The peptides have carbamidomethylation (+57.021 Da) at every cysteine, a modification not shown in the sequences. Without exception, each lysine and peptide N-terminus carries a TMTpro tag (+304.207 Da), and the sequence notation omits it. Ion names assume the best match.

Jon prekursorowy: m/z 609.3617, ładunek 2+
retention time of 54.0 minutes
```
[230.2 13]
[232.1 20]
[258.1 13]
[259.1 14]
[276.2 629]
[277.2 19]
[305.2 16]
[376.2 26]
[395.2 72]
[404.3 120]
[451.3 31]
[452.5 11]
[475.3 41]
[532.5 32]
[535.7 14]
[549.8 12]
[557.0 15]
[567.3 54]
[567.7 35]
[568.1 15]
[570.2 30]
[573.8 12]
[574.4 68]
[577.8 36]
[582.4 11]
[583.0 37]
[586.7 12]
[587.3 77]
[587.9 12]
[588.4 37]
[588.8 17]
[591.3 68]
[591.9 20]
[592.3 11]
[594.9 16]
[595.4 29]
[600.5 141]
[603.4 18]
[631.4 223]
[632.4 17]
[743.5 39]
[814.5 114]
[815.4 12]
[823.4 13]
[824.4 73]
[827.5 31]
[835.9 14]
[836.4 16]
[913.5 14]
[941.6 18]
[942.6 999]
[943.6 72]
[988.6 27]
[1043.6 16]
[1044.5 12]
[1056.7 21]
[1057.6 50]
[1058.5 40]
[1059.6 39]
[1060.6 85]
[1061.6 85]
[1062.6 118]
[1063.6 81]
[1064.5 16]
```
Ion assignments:
276.2: y2
376.2: a1
404.3: b1
475.3: b2
532.5: b3
587.3: y5
600.5: p-H2O++
631.4: b4
632.4: b4 iso1
743.5: y7
814.5: y8
815.4: y8 iso1
827.5: b6
942.6: b7
943.6: b7 iso1
Top candidate: VAGVPVDTR (99%)
Calculated monoisotopic mass: 1216.7100 Da; Precursor mass error: -1.0 ppm; Matched intensity: 63%; Bonds covered: 6 of 8; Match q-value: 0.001; Observed mass: 1216.709 Da; Order not fixed by the main ion series: P5-V6, T8-R9

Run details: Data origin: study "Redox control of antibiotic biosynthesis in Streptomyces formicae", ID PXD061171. The sample comes from Streptomyces formicae. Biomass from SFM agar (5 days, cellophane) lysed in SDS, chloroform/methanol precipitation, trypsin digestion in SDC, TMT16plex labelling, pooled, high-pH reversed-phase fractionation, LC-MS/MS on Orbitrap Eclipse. The sample: material: whole-cell biomass; medium: SFM agar; time: 5 days growth. Digestion was done with trypsin. Instrument: Orbitrap Eclipse, CID. Low-resolution MS/MS; allow 0.5 m/z on fragment masses.